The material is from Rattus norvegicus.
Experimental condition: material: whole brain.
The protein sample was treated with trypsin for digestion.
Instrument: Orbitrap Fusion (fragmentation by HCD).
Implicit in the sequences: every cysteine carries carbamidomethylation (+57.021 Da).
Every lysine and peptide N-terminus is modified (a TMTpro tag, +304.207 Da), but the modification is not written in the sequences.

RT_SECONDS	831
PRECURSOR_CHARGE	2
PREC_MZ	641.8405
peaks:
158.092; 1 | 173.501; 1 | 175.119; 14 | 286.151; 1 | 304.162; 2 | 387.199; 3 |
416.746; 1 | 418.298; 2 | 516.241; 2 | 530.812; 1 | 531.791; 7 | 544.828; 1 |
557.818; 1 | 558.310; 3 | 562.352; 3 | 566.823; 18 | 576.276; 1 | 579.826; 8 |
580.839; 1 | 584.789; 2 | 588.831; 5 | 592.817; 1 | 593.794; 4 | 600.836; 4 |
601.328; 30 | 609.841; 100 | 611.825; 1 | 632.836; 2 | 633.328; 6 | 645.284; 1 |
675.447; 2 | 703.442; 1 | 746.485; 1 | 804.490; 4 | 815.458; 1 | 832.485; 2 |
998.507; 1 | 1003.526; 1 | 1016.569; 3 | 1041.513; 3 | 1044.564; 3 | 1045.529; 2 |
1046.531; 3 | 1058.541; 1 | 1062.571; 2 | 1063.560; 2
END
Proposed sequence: LREEM[Oxidation]ER [highly likely, 90%]
Formula: C46[13C]7H92N14[15N]2O18S; Intensity explained: 57%; Bonds covered: 5 of 6; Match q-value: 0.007; Observed mass: 1281.666 Da; Order not shown by the fragments: R2-E3
What each peak is: y1 (175.119), y2 (304.162), b1 (418.298), b3 (703.442), b4 (832.485), b4^2+ (416.746), y1-NH3 (158.092), y2-H2O (286.151), y3-CH4SO (387.199), y4-CH4SO (516.241), y5-CH4SO (645.284), b4-NH3 (815.458), b6-CH4SO (1044.564), a3 (675.447), a4 (804.490), parent-CH4SO^2+ (609.841), parent-H2O^2+ (632.836), parent-NH3^2+ (633.328)